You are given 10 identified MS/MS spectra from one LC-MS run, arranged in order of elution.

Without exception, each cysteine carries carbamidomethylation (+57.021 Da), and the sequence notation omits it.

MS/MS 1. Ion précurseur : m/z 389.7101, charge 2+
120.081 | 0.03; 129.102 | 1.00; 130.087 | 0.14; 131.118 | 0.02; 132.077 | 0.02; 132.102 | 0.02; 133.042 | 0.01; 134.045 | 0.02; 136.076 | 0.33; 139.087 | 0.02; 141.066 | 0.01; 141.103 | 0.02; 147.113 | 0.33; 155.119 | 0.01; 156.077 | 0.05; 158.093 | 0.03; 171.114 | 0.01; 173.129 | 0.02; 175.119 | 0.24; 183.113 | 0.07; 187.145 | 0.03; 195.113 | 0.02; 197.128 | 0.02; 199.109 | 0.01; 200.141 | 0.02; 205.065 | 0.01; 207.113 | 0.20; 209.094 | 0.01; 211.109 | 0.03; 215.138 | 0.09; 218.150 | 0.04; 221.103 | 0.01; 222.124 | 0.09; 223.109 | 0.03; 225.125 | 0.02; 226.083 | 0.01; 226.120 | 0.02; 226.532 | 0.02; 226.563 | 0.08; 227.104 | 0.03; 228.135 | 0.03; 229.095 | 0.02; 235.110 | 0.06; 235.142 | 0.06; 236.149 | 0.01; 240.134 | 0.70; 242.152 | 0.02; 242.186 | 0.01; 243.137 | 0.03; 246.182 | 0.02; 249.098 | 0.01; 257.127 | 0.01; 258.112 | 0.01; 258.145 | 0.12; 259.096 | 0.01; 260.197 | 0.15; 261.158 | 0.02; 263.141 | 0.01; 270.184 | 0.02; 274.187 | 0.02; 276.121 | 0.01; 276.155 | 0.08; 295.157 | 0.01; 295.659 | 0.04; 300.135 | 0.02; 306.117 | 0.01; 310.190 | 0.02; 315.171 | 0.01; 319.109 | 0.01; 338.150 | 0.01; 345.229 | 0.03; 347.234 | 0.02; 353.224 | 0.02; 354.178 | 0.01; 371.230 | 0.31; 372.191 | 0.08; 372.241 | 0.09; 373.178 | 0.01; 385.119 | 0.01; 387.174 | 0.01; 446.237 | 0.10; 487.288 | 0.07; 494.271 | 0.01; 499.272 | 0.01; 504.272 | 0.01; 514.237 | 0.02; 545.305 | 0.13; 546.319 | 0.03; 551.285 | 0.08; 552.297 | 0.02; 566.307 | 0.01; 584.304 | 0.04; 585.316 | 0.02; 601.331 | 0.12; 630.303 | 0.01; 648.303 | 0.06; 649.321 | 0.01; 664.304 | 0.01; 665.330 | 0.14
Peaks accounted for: 147.113 = y1 +K, 246.182 = y2 +V, 347.234 = y3 +T, 494.271 = y4 +M[+15.9949], 551.285 = y5 +G, 665.330 = y6 +N, 228.135 = b2 +LN, 129.102 = y1-H2O, 130.087 = y1-NH3, 487.288 = y5-CH4SO, 601.331 = y6-CH4SO, 648.303 = y6-NH3, 211.109 = b2-NH3, 200.141 = a2
Candidates, best first:
1) LNGM[+15.9949]TVK - 90%

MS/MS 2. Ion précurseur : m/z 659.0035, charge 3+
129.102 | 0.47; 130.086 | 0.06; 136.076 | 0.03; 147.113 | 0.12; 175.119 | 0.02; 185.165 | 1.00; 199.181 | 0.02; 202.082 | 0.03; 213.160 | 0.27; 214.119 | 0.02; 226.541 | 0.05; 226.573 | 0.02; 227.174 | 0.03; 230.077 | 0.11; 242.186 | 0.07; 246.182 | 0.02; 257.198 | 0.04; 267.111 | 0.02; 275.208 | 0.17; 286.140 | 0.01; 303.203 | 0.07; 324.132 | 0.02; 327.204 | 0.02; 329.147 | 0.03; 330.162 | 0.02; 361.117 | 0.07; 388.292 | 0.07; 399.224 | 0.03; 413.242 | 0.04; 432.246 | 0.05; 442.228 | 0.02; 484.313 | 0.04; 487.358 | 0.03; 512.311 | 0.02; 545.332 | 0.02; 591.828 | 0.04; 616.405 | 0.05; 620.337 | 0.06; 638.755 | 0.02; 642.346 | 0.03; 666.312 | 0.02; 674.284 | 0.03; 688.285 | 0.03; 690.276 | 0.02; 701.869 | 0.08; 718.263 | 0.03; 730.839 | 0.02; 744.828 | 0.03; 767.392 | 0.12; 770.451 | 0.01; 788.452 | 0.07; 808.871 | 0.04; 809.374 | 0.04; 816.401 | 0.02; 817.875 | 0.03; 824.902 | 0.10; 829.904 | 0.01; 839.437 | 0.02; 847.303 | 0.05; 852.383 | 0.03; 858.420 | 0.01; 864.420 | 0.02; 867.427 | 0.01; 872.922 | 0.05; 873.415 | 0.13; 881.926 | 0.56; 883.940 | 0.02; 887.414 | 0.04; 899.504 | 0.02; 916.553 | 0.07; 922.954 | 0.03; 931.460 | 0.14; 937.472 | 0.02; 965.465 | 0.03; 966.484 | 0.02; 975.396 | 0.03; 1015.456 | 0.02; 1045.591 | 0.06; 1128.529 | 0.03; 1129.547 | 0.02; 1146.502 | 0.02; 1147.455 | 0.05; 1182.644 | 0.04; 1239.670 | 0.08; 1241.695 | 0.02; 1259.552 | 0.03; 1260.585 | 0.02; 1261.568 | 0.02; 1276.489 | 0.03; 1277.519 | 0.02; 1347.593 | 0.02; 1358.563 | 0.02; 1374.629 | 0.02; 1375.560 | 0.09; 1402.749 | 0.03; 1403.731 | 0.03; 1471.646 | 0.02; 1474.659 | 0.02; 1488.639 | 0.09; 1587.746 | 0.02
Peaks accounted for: 147.113 = y1 +K, 275.208 = y2 +K, 388.292 = y3 +L, 487.358 = y4 +V, 616.405 = y5 +E, 788.452 = y7 +GD, 916.553 = y8 +K, 1045.591 = y9 +E, 1182.644 = y10 +H, 591.828 = y10++, 1239.670 = y11 +G, 620.337 = y11++, 1402.749 = y12 +Y, 701.869 = y12++, 767.392 = y13++ +M, 824.902 = y14++ +D, 881.926 = y15++ +N, 931.460 = y16++ +V, 213.160 = b2 +LV, 327.204 = b3 +N, 442.228 = b4 +D, 1488.639 = b13, 744.828 = b13++, 129.102 = y1-H2O, 130.086 = y1-NH3, 257.198 = y2-H2O, 770.451 = y7-H2O, 816.401 = y14-NH3++, 872.922 = y15-H2O++, 873.415 = y15-NH3++, 922.954 = y16-NH3++, 185.165 = a2, 202.082 = int ND-CO, 214.119 = int VN, 230.077 = int ND, 242.186 = int LK, 267.111 = int HE, 324.132 = int GHE, 329.147 = int VND, 361.117 = int NDM, 136.076 = immonium Y
Candidates, best first:
1) LVNDMYGHEKGDEVLKK - 99%

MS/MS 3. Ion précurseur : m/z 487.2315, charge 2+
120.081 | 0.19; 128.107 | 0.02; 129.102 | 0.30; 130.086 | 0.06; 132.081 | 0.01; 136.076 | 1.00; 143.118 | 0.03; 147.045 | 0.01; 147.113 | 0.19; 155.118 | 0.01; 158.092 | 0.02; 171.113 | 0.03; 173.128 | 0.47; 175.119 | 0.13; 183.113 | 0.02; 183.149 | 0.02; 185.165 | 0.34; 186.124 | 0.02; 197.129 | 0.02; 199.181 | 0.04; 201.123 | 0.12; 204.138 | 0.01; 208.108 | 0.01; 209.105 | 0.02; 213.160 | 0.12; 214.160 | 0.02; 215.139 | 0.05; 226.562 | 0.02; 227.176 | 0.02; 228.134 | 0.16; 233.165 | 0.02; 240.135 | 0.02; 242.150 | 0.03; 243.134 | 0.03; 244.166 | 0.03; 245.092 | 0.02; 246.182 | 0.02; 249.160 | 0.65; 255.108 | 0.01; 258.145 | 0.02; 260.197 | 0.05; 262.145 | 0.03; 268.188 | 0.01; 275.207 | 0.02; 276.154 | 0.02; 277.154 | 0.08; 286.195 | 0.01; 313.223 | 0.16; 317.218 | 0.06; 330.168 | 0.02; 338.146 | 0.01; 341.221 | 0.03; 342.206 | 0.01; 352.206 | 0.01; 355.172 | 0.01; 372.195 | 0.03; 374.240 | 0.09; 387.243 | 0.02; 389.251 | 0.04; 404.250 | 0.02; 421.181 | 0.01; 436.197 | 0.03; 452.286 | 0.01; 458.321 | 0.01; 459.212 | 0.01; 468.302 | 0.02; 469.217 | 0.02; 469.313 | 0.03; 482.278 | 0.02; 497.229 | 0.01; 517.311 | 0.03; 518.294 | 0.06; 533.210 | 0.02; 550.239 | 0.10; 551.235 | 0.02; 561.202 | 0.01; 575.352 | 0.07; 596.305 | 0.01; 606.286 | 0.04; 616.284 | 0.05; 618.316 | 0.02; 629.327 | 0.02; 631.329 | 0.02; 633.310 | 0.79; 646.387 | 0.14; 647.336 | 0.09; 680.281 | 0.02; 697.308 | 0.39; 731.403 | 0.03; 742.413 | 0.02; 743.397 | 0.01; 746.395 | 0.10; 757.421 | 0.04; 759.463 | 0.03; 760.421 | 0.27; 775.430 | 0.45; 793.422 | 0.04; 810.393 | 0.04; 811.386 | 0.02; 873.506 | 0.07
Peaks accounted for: 175.119 = y1 +R, 436.197 = y3 +NM[+15.9949], 550.239 = y4 +N, 697.308 = y5 +F, 810.393 = y6 +I, 277.154 = b2 +YI, 158.092 = y1-NH3, 533.210 = y4-NH3, 633.310 = y5-CH4SO, 680.281 = y5-NH3, 746.395 = y6-CH4SO, 249.160 = a2, 120.081 = immonium F, 136.076 = immonium Y
Candidates, best first:
1) YIFNNM[+15.9949]R - 99%
Likely interfering peptide: VLLENGTVK [z=2] - 147.113 = y1, 213.160 = b2, 246.182 = y2, 404.250 = y4, 518.294 = y5, 647.336 = y6, 760.421 = y7, 873.506 = y8

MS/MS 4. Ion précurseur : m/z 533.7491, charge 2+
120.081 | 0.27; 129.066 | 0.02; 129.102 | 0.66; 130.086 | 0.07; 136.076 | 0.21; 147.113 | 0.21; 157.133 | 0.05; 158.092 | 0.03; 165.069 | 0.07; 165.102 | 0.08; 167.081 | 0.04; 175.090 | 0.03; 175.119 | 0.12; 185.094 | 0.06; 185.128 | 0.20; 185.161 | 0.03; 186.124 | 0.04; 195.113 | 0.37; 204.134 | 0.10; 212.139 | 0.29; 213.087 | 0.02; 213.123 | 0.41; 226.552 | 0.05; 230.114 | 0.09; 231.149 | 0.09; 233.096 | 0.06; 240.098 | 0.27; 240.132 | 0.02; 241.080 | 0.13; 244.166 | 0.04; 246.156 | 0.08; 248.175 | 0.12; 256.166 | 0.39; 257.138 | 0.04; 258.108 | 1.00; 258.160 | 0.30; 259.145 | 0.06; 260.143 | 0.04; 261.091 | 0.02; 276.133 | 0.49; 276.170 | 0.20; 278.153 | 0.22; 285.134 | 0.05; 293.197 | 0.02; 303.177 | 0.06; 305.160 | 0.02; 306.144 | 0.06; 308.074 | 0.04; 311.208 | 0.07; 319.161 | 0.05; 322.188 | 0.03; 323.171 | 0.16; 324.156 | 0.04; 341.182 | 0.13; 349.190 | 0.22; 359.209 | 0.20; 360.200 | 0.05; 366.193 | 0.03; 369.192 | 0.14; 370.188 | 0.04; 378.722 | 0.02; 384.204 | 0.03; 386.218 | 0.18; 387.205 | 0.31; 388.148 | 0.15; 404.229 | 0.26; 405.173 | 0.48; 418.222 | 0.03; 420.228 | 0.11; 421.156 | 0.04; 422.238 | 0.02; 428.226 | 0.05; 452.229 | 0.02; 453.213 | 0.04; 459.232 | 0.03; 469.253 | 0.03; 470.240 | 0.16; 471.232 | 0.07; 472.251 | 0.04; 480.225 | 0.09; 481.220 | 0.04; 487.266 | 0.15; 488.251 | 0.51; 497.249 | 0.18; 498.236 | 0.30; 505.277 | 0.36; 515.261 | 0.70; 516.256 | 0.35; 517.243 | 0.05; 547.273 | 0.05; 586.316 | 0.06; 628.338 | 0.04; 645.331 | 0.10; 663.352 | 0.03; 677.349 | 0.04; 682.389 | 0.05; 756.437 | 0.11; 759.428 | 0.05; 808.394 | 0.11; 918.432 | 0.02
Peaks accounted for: 147.113 = y1 +K, 204.134 = y2 +G, 319.161 = y3 +D, 547.273 = y5 +EV, 759.428 = y7 +LV, 308.074 = b2 +M[+15.9949]C, 421.156 = b3 +L, 129.102 = y1-H2O, 130.086 = y1-NH3, 186.124 = y2-H2O
Candidates, best first:
1) M[+15.9949]CLVEVDGK - 90%

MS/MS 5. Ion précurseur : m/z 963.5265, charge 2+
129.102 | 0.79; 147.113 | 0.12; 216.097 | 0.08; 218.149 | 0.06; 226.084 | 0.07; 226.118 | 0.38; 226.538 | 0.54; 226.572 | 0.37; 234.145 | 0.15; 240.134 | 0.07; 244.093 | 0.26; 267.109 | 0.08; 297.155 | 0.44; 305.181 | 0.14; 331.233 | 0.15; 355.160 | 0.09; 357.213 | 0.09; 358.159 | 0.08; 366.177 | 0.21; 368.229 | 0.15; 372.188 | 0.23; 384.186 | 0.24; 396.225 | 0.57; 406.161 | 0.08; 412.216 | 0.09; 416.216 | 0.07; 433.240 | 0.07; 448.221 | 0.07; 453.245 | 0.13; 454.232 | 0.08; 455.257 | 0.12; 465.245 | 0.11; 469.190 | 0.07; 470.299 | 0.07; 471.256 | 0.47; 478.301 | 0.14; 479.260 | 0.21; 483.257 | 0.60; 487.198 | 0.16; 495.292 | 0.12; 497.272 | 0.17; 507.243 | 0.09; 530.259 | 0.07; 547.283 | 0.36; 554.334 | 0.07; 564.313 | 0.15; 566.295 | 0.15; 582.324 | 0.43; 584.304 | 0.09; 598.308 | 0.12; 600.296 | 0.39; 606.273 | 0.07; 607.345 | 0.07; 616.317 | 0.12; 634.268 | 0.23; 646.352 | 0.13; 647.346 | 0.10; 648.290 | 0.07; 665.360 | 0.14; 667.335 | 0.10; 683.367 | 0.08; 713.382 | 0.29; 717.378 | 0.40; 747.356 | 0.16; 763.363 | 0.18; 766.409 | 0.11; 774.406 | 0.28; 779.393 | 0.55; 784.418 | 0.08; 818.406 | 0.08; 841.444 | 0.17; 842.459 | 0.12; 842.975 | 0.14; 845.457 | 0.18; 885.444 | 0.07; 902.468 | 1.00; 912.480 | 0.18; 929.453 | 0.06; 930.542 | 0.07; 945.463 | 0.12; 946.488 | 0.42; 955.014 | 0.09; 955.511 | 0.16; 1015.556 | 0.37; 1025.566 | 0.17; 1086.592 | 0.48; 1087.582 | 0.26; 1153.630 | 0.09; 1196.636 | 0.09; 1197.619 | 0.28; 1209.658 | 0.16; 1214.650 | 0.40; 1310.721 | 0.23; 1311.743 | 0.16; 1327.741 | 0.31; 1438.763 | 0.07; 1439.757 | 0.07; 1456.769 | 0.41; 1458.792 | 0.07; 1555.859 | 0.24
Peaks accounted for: 147.113 = y1 +K, 507.243 = y5, 717.378 = y7 +PI, 607.345 = y13++, 1310.721 = y14 +P, 267.109 = b2 +EH, 366.177 = b3 +V, 479.260 = b4 +L, 616.317 = b5 +H, 713.382 = b6 +P, 841.444 = b8 +GA, 1209.658 = b12, 129.102 = y1-H2O, 1196.636 = y13-NH3, 647.346 = y14-NH3++, 598.308 = b5-H2O, 497.272 = b10-H2O++, 955.014 = parent-NH3++, 955.511 = parent-NH3++ 13C
Candidates, best first:
1) EHVLHPGAVAVVPITSDGK - 85%

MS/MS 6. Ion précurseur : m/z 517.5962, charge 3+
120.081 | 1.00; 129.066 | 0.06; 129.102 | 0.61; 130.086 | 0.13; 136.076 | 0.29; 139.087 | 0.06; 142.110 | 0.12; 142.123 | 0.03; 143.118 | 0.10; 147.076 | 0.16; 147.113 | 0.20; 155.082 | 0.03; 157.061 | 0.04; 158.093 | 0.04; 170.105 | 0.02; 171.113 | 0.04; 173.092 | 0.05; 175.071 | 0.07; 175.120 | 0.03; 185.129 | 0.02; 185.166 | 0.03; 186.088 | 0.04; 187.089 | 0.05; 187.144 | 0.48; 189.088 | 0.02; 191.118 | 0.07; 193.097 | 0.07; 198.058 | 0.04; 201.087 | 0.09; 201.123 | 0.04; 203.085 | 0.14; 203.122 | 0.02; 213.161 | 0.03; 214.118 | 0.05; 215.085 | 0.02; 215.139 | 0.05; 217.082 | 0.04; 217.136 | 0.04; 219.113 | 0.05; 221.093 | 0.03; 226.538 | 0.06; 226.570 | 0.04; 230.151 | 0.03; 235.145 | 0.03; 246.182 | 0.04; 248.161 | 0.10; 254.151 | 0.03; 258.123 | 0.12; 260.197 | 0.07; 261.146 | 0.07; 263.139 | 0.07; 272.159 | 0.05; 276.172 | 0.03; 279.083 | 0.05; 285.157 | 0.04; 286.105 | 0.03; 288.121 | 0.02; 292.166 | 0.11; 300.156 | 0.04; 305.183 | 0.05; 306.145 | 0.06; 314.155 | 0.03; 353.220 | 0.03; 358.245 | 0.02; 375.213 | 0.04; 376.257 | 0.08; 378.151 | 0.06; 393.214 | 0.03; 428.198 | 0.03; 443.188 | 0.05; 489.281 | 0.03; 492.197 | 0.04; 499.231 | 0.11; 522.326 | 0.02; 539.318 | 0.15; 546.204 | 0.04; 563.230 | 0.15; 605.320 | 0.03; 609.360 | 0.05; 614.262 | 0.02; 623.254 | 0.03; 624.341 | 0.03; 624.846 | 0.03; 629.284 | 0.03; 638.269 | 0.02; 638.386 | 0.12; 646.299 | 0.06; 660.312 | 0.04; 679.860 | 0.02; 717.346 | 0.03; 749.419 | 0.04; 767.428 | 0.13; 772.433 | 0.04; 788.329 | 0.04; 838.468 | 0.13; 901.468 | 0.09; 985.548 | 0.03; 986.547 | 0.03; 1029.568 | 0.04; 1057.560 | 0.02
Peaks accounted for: 147.113 = y1 +K, 260.197 = y2 +L, 522.326 = y4 +YV, 609.360 = y5 +S, 305.183 = y5++, 772.433 = y6 +Y, 901.468 = y7 +E, 1029.568 = y8 +K, 624.341 = y10++ +AF, 175.071 = b2 +SS, 646.299 = b11++, 129.102 = y1-H2O, 130.086 = y1-NH3, 679.860 = y11-H2O++, 157.061 = b2-H2O, 286.105 = b3-H2O, 147.076 = a2, 288.121 = int SEA, 120.081 = immonium F, 136.076 = immonium Y, 624.846 = y10++ 13C
Candidates, best first:
1) SSEAFKEYSYVLK - 99%
Likely interfering peptide: M[+15.9949]MVNAFAEVYKTK [z=3] - 248.161 = y2, 279.083 = b2, 376.257 = y3, 378.151 = b3, 492.197 = b4, 539.318 = y4, 563.230 = b5, 638.386 = y5, 767.428 = y6, 838.468 = y7

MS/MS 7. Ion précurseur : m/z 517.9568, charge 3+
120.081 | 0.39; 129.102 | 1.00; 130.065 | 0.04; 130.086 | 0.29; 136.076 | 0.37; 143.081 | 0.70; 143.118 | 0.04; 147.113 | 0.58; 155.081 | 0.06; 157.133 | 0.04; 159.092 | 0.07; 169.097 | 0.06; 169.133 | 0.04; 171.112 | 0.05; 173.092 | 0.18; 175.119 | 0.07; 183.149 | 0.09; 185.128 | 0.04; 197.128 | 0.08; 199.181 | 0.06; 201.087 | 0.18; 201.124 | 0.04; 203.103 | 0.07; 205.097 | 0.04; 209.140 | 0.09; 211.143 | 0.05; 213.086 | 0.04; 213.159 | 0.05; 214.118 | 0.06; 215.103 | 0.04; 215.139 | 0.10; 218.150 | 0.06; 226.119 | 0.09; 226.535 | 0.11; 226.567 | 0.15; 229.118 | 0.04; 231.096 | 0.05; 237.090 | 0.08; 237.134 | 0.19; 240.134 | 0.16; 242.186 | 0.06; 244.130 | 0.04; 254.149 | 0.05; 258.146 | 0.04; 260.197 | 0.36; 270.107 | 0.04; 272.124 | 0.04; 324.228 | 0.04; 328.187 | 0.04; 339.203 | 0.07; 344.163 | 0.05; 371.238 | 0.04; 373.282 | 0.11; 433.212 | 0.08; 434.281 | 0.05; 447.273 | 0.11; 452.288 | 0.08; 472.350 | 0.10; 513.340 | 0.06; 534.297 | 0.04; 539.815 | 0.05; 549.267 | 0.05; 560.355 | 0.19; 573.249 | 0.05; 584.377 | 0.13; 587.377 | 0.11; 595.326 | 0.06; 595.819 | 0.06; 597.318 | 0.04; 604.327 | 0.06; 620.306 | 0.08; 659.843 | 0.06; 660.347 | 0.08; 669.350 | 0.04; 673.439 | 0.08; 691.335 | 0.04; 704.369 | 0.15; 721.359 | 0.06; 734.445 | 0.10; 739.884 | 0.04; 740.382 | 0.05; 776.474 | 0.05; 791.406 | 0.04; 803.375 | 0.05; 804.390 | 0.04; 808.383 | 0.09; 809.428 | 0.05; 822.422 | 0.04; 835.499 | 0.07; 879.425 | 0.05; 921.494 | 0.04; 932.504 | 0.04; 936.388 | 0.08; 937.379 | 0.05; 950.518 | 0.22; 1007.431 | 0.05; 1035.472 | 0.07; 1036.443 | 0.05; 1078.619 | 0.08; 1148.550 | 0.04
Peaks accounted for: 147.113 = y1 +K, 218.150 = y2 +A, 549.267 = y5 +AME, 620.306 = y6 +A, 721.359 = y7 +T, 808.383 = y8 +S, 879.425 = y9 +A, 237.134 = b2 +HV, 447.273 = b4 +PI, 560.355 = b5 +L, 673.439 = b6 +L, 129.102 = y1-H2O, 130.086 = y1-NH3, 201.124 = y2-NH3, 209.140 = a2
Candidates, best first:
1) HVPILLASTAAMEAK - 99%

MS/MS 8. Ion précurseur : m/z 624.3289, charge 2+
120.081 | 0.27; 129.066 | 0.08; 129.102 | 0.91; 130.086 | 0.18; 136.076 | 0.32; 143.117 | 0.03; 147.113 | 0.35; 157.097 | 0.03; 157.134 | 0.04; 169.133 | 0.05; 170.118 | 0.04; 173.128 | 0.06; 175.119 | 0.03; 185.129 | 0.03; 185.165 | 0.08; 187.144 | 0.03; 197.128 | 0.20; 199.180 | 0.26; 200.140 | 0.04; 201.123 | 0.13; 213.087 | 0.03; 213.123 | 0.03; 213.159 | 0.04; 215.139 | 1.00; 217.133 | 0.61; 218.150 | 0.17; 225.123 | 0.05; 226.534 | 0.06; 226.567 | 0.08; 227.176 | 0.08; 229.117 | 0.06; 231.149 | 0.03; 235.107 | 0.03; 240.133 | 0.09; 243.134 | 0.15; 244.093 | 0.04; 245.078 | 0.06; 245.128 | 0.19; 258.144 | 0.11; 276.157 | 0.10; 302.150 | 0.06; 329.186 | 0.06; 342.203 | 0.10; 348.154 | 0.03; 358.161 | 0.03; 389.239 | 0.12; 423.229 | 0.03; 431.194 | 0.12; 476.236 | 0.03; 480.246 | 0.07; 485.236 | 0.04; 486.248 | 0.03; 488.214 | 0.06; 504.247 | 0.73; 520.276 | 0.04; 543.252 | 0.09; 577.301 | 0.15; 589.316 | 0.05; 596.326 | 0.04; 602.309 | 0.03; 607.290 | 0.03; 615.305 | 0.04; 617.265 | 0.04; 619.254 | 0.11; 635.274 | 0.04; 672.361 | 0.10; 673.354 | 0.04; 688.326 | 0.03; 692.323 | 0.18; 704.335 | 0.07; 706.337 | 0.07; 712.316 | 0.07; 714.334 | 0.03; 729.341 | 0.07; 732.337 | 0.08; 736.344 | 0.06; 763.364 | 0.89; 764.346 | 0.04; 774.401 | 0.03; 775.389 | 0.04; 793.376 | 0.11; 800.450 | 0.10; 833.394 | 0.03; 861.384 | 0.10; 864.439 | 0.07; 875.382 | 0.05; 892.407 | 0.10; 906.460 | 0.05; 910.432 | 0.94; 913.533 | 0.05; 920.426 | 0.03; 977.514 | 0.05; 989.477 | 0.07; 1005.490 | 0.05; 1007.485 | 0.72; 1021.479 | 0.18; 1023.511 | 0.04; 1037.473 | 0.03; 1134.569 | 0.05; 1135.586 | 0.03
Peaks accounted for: 147.113 = y1 +K, 276.157 = y2 +E, 423.229 = y3 +F, 480.246 = y4 +G, 692.323 = y6 +PD, 793.376 = y7 +T, 906.460 = y8 +I, 1021.479 = y9 +D, 1134.569 = y10 +L, 227.176 = b2 +IL, 342.203 = b3 +D, 129.102 = y1-H2O, 130.086 = y1-NH3, 258.144 = y2-H2O, 199.180 = a2, 120.081 = immonium F
Candidates, best first:
1) ILDITPDGFEK - 98%
Likely interfering peptide: KEDLENYLKM[+15.9949]LEEAK [z=3] - 218.150 = y2, 476.236 = y4, 589.316 = y5, 729.341 = b6, 892.407 = b7, 1005.490 = b8

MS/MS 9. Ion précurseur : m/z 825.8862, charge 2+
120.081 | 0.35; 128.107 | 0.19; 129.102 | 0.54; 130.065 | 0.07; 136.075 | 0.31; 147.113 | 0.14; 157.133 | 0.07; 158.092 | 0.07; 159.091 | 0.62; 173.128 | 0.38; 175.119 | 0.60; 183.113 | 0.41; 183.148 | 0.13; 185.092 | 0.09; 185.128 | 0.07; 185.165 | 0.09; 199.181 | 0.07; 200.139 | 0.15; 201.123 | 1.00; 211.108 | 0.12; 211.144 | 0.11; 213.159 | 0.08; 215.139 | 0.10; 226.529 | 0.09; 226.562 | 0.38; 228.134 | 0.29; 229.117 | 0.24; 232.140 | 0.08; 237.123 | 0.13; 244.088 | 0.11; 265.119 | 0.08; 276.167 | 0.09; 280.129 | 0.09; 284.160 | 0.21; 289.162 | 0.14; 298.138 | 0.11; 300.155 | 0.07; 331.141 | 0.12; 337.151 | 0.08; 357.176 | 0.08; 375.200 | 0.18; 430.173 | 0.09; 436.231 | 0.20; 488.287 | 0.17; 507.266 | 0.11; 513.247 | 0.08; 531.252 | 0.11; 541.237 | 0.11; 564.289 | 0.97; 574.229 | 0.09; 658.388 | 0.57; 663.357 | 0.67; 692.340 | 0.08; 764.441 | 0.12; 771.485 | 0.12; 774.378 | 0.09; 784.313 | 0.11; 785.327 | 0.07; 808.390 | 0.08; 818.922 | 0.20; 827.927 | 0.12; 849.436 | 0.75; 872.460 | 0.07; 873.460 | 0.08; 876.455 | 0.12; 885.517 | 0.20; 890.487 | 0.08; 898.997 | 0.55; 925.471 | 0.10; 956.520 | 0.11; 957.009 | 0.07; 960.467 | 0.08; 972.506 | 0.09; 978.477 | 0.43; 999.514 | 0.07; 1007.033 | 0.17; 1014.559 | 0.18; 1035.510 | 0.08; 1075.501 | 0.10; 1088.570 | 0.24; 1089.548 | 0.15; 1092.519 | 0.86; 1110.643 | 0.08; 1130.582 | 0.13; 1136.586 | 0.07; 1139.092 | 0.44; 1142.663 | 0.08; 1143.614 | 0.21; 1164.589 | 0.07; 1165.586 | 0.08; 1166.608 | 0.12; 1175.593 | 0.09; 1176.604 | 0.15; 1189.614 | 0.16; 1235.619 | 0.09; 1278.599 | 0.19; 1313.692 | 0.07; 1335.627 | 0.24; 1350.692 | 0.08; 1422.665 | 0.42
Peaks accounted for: 175.119 = y1 +R, 289.162 = y2 +N, 436.231 = y3 +F, 507.266 = y4 +A, 564.289 = y5 +G, 663.357 = y6 +V, 849.436 = y7 +W, 978.477 = y8 +E, 1092.519 = y9 +N, 1278.599 = y10 +W, 1335.627 = y11 +G, 1422.665 = y12 +S, 229.117 = b2 +EV, 158.092 = y1-NH3, 960.467 = y8-H2O, 1075.501 = y9-NH3, 211.108 = b2-H2O, 298.138 = b3-H2O, 541.237 = b5-H2O, 201.123 = a2, 228.134 = int VGA, 331.141 = int SGW, 430.173 = int WNE, 120.081 = immonium F, 159.091 = immonium W
Candidates, best first:
1) EVSGWNEWVGAFNR - 99%
Likely interfering peptide: VTTYTDVRVEAVEENLGILAER [z=3] - 375.200 = y3, 658.388 = y6, 885.517 = y8, 1014.559 = y9, 1164.589 = b10, 1235.619 = b11

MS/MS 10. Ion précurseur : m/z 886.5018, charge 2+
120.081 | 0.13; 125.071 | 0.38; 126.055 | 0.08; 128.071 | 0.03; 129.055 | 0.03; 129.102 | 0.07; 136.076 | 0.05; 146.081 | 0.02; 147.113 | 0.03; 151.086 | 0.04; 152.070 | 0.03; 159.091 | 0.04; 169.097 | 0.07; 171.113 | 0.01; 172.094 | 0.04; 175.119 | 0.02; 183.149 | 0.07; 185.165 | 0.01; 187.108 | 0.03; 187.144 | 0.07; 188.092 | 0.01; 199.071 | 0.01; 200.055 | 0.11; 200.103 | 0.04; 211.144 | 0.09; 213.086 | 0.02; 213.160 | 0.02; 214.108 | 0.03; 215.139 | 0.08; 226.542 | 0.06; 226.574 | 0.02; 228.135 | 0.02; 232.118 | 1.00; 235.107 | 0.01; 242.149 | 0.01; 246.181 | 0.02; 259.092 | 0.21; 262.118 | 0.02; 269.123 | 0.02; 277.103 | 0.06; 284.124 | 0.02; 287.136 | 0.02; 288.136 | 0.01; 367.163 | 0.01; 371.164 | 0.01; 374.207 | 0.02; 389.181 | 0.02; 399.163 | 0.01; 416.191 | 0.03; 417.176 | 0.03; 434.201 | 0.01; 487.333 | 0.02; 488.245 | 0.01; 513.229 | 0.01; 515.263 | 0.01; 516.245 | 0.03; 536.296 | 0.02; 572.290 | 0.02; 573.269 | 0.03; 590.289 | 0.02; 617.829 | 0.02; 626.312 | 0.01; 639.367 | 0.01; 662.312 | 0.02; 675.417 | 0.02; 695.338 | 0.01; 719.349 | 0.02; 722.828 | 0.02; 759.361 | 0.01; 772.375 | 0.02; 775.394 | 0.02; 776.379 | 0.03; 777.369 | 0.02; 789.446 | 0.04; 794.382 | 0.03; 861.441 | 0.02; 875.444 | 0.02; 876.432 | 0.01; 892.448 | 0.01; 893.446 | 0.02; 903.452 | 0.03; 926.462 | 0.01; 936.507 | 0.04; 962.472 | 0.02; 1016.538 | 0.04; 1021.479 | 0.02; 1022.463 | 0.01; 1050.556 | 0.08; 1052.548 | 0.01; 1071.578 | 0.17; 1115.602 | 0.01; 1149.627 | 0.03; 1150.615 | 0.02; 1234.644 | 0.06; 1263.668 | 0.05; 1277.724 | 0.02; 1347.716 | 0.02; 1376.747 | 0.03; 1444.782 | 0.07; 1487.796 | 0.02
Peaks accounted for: 175.119 = y1 +R, 861.441 = y7, 1071.578 = y9 +PL, 536.296 = y9++, 1234.644 = y10 +Y, 617.829 = y10++, 1347.716 = y11 +I, 1444.782 = y12 +P, 215.139 = b2 +TI, 187.144 = a2, 136.076 = immonium Y
Candidates, best first:
1) TILPIYPLTENLTQR - 90%

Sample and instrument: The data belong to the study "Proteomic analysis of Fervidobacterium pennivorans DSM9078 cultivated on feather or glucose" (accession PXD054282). The sample comes from Fervidobacterium pennivorans DSM 9078. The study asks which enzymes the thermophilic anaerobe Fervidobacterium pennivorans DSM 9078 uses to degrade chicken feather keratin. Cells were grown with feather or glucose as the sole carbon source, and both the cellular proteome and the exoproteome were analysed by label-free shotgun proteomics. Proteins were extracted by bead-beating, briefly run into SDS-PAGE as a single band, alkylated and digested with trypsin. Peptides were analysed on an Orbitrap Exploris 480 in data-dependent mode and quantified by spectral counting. The sample: strain: DSM 9078; genome: CP003260. The protease here was trypsin. These spectra were measured on Orbitrap Exploris 480.